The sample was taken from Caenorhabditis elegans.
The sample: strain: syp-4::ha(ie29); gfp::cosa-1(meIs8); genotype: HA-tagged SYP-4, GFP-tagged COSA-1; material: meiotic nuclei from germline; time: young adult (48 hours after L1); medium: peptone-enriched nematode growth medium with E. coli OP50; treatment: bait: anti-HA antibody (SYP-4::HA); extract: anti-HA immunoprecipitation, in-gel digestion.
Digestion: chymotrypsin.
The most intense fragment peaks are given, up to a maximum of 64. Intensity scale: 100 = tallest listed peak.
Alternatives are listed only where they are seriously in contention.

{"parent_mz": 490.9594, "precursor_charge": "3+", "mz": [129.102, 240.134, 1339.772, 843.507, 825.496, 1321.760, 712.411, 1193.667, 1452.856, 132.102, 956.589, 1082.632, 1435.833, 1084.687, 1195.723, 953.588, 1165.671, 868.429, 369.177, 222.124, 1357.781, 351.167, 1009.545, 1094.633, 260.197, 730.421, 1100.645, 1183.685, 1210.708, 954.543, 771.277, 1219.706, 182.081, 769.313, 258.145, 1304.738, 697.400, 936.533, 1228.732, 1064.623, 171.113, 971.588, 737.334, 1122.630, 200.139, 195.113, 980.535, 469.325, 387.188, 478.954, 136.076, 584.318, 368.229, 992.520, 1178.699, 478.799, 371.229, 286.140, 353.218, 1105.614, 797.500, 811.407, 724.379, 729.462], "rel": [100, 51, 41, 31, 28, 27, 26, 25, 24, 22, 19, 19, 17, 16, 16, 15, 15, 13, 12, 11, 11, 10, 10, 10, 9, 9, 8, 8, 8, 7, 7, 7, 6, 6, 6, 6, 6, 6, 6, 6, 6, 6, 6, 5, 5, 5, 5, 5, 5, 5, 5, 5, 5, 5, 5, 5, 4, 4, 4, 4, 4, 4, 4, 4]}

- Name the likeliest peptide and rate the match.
  EKEKLNERLAKL [high]

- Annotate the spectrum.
  132.10 → y1
200.14 → int(AK)
240.13 → b2-H2O
258.15 → b2
260.20 → y2
353.22 → int(EKL-H2O)
369.18 → b3-H2O
371.23 → int(EKL)
387.19 → b3
469.33 → int(RLAK)
478.80 → y8²⁺
729.46 → y6
825.50 → y7-H2O
843.51 → y7
956.59 → y8
1009.55 → b8-H2O
1084.69 → y9
1122.63 → b9-H2O
1193.67 → b10-H2O
1195.72 → y10-H2O
1321.76 → b11-H2O
1339.77 → b11

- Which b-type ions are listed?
  b2, b3 and b11.

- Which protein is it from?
  Chaperonin homolog Hsp-60, mitochondrial (hsp-60, P50140), residues 377 to 388 (other genes whose proteins hold it: 1).

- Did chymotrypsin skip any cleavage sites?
  Uncut after L5 and L9; total 2.